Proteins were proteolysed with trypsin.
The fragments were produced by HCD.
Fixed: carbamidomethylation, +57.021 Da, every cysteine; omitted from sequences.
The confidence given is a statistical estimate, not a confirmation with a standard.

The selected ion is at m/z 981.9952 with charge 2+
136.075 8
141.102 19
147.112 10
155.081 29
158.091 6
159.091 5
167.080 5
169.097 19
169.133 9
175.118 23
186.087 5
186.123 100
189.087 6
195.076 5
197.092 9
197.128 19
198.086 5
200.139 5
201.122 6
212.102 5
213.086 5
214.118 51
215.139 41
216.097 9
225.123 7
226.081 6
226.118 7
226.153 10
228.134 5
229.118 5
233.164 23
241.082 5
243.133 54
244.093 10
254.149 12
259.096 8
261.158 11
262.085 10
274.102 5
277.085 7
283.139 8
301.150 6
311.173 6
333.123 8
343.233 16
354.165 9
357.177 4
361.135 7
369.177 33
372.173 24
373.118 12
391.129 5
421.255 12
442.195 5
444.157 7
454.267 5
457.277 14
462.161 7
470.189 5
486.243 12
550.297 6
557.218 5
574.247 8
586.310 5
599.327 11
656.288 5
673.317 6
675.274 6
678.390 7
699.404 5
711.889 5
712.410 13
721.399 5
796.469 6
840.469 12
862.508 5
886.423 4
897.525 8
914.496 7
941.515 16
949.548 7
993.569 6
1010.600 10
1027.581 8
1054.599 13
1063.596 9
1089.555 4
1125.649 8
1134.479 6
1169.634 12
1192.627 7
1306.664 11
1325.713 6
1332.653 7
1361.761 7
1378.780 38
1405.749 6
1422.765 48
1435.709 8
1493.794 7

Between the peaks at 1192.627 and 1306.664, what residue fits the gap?
Difference 114.037, in line with asparagine (N) (residue mass 114.043).

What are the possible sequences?
LEERENENSAIKEFVR
Assignment confidence: near certain, 99%

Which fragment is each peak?
158.091 → y1-NH3
175.118 → y1
215.139 → a2
225.123 → b2-H2O
243.133 → b2
354.165 → b3-H2O
372.173 → b3
421.255 → y3
550.297 → y4
678.390 → y5
862.508 → y7
886.423 → b15-NH3++
949.548 → y8
1063.596 → y9
1192.627 → y10
1306.664 → y11
1435.709 → y12

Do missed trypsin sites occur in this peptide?
2 (after R4 and K12).

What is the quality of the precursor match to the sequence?
Against the calculated m/z of 981.9976, the error is -2.5 ppm.

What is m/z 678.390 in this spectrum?
Ion: y5. m/z: 678.390. Corresponds to the last 5 residues (KEFVR), charge 1+.

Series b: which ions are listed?
b2 and b3.